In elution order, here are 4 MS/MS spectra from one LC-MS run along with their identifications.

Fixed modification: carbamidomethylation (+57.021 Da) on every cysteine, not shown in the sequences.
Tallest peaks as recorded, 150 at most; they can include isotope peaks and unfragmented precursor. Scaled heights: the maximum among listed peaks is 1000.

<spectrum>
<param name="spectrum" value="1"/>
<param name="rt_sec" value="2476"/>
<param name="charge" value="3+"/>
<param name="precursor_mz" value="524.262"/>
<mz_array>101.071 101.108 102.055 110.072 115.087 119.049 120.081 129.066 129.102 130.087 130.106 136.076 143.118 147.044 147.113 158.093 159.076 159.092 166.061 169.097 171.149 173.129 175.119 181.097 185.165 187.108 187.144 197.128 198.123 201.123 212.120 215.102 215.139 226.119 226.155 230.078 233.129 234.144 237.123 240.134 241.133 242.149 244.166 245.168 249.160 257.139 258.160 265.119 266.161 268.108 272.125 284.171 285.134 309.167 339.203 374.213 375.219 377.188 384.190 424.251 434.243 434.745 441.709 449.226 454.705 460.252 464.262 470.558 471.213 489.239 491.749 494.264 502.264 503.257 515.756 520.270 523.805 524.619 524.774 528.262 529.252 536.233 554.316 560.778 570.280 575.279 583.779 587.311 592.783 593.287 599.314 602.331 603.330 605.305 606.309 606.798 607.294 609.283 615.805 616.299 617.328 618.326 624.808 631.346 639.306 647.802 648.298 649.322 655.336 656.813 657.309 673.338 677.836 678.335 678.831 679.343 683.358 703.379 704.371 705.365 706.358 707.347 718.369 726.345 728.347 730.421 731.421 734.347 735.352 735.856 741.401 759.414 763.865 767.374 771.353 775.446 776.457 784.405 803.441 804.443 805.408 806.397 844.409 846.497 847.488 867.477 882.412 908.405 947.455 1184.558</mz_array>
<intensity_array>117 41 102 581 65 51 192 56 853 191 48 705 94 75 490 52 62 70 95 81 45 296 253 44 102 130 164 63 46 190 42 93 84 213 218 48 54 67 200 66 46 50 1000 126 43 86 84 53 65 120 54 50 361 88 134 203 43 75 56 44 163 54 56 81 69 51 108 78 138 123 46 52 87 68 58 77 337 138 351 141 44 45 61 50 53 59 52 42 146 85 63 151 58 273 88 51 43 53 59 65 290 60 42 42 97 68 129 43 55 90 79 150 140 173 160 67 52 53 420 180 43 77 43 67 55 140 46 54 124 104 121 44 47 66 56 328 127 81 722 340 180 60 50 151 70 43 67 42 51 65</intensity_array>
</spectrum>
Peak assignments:
175.119  y1 +R
374.213  y3 +AQ
489.239  y4 +D
602.331  y5 +I
730.421  y6 +K
867.477  y7 +H
434.243  y7^2
491.749  y8^2 +D
1184.558  y10 +SD
592.783  y10^2
649.322  y11^2 +L
677.836  y12^2 +G
735.352  y13^2 +D
215.102  b2 +VD
272.125  b3 +G
158.093  y1-NH3
583.779  y10-H2O^2
726.345  y13-H2O^2
187.108  a2
101.071  imm Q
101.108  imm K
110.072  imm H
375.219  y3 13C
434.745  y7^2 13C
593.287  y10^2 13C
603.330  y5 13C
678.335  y12^2 13C
678.831  y12^2 13C2
731.421  y6 13C
735.856  y13^2 13C
Best hit: VDGLSDDHKIDAQR isolated at M+2
P(correct): 0.99
PTMs: none; Share of listed intensity explained: 19%; Order taken from the database: S5-D6, A12-Q13

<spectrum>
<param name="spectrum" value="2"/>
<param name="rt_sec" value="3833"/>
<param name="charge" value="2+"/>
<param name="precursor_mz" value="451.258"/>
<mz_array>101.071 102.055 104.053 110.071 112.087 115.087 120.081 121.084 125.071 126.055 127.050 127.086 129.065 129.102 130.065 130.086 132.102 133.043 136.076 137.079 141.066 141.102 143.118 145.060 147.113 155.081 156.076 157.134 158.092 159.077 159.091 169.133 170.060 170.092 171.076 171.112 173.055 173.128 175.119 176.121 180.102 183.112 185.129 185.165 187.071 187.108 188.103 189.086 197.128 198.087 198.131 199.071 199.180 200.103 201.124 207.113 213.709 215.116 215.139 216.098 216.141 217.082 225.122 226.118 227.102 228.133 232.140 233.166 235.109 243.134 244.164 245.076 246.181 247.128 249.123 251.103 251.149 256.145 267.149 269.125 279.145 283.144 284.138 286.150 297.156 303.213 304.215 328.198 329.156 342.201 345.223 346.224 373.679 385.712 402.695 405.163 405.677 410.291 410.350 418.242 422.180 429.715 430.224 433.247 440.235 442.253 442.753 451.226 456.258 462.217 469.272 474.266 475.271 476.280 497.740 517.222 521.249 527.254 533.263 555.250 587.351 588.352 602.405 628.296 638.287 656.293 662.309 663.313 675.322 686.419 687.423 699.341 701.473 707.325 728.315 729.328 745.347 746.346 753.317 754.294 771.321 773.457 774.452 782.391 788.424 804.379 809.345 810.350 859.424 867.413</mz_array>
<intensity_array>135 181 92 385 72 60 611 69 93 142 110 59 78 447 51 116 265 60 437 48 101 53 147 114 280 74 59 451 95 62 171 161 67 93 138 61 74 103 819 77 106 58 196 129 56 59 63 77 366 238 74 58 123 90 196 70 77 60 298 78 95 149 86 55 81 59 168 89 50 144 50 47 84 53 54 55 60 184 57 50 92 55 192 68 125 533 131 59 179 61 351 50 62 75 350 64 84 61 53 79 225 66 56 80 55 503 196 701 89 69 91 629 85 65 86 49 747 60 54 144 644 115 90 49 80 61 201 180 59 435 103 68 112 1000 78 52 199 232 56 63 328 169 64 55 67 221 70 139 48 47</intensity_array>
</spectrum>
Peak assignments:
175.119  y1 +R
232.140  y2 +G
345.223  y3 +L
474.266  y4 +E
587.351  y5 +I
686.419  y6 +V
773.457  y7 +S
216.098  b2 +QS
158.092  y1-NH3
215.116  y2-NH3
328.198  y3-NH3
456.258  y4-H2O
198.087  b2-H2O
199.071  b2-NH3
297.156  b3-H2O
101.071  a1
188.103  a2
442.253  precursor-H2O^2
342.201  int. VIE
102.055  imm E
112.087  imm R-NH3
176.121  y1 13C
346.224  y3 13C
442.753  precursor-H2O^2 13C
475.271  y4 13C
588.352  y5 13C
687.423  y6 13C
Best hit: QSVIELGR
P(correct): 0.99
PTMs: none; Share of listed intensity explained: 25%; Specificity: one end was not made by the enzyme; Order taken from the database: none

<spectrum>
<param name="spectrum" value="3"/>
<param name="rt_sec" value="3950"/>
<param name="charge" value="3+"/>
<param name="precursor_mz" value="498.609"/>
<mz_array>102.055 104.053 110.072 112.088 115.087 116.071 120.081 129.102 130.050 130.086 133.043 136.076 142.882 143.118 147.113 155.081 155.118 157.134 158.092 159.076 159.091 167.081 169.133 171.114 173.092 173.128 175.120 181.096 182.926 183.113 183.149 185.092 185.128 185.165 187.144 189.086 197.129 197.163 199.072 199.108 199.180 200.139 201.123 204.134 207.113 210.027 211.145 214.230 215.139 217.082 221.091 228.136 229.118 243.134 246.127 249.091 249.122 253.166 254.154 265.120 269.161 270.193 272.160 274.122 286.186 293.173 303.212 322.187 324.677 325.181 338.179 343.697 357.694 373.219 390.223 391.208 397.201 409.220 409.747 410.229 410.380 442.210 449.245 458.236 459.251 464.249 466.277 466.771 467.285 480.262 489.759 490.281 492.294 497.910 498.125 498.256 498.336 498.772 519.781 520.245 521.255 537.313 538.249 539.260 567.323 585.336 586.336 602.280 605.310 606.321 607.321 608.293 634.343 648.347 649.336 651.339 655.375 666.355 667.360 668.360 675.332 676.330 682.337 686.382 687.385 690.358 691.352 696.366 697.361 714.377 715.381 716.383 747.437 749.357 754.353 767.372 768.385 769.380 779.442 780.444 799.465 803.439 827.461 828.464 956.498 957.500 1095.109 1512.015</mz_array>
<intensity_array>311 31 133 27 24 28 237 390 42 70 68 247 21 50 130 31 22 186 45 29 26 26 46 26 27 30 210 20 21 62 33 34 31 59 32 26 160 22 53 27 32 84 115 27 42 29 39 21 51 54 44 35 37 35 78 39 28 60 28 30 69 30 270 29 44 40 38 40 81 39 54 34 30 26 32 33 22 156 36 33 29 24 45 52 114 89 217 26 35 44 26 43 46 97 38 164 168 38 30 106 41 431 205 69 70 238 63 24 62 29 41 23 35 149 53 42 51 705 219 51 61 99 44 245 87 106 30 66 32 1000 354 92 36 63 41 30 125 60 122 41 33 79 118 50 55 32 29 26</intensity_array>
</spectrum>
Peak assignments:
147.113  y1 +K
303.212  y2 +R
466.277  y3 +Y
537.313  y4 +A
269.161  y4^2
666.355  y5 +E
779.442  y6 +I
390.223  y6^2
690.358  y11^2
270.193  b2 +LR
585.336  b5 +LDS
293.173  b5^2
714.377  b6 +E
357.694  b6^2
827.461  b7 +I
956.498  b8 +E
129.102  y1-H2O
130.086  y1-NH3
286.186  y2-NH3
449.245  y3-NH3
648.347  y5-H2O
649.336  y5-NH3
324.677  y5-H2O^2
253.166  b2-NH3
567.323  b5-H2O
696.366  b6-H2O
697.361  b6-NH3
686.382  a6
799.465  a7
189.086  int. SE-CO
199.072  int. SE-H2O
201.123  int. LD-CO
215.139  int. EI-CO
217.082  int. SE
229.118  int. LD
243.134  int. EI
391.208  int. AYR
102.055  imm E
112.088  imm R-NH3
136.076  imm Y
325.181  y5-H2O^2 13C
467.285  y3 13C
586.336  b5 13C
667.360  y5 13C
668.360  y5 13C2
687.385  a6 13C
715.381  b6 13C
716.383  b6 13C2
780.444  y6 13C
828.464  b7 13C
957.500  b8 13C
Best hit: LRLDSEIEAYRK isolated at M+1
P(correct): 0.99
PTMs: none; Share of listed intensity explained: 55%; Order taken from the database: L3-S5

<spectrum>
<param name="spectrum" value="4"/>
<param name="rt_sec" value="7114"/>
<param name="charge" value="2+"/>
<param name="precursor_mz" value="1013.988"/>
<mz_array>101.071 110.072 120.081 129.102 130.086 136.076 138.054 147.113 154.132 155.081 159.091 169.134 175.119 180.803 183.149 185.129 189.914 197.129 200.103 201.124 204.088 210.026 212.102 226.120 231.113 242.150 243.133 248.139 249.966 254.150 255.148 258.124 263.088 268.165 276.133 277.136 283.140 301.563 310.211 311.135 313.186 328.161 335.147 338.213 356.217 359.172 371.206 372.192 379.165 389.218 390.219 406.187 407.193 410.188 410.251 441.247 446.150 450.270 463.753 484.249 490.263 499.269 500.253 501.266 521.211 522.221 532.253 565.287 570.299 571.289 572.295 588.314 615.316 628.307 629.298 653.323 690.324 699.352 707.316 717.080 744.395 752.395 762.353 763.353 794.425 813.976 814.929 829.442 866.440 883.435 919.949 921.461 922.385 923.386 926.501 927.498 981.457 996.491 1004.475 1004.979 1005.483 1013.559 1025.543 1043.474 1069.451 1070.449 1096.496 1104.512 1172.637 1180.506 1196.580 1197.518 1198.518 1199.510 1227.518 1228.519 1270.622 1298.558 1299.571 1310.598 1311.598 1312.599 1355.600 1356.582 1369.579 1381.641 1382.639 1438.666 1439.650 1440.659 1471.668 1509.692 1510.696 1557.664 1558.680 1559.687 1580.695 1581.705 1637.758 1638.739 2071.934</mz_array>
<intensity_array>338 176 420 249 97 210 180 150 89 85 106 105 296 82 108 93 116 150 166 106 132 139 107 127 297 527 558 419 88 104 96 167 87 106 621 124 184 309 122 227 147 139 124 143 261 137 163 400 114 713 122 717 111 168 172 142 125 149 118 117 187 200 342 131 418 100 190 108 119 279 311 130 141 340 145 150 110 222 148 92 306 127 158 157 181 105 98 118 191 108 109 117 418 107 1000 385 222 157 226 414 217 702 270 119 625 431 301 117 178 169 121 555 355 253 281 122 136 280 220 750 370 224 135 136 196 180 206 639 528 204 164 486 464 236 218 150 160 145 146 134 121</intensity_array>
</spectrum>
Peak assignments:
175.119  y1 +R
335.147  y2 +C
406.187  y3 +A
521.211  y4 +D
762.353  y6 +QI
922.385  y7 +C
1069.451  y8 +F
1197.518  y9 +Q
1310.598  y10 +L
1381.641  y11 +A
1438.666  y12 +G
1509.692  y13 +A
1637.758  y14 +Q
276.133  b2 +QF
389.218  b3 +L
588.314  b5 +QA
829.442  b8 +GAL
1180.506  y9-NH3
258.124  b2-H2O
371.206  b3-H2O
372.192  b3-NH3
499.269  b4-H2O
500.253  b4-NH3
570.299  b5-H2O
571.289  b5-NH3
628.307  b6-NH3
699.352  b7-NH3
101.071  a1
248.139  a2
1004.475  precursor-H2O^2
1004.979  precursor-NH3^2
185.129  int. AL
200.103  int. QA
242.150  int. LQ
313.186  int. LQA
328.161  int. QAGA
120.081  imm F
277.136  b2 13C
390.219  b3 13C
407.193  y3 13C
572.295  b5-NH3 13C
763.353  y6 13C
923.386  y7 13C
1005.483  precursor-NH3^2 13C
1070.449  y8 13C
1198.518  y9 13C
1311.598  y10 13C
1312.599  y10 13C2
1382.639  y11 13C
1510.696  y13 13C
Best hit: QFLQAGALQFCQIDACR isolated at M+1
P(correct): 0.99
PTMs: only the fixed ones; Share of listed intensity explained: 48%; Order taken from the database: Q1-F2, Q12-I13

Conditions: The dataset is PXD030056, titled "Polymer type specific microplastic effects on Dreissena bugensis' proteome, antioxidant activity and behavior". In terms of species, the sample is from Dreissena rostriformis bugensis. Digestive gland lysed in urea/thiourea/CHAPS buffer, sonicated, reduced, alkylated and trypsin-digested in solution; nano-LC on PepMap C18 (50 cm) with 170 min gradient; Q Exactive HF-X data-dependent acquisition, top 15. Experimental condition: material: digestive gland. The protein sample was treated with trypsin for digestion. Acquisition was done on Q Exactive HF-X.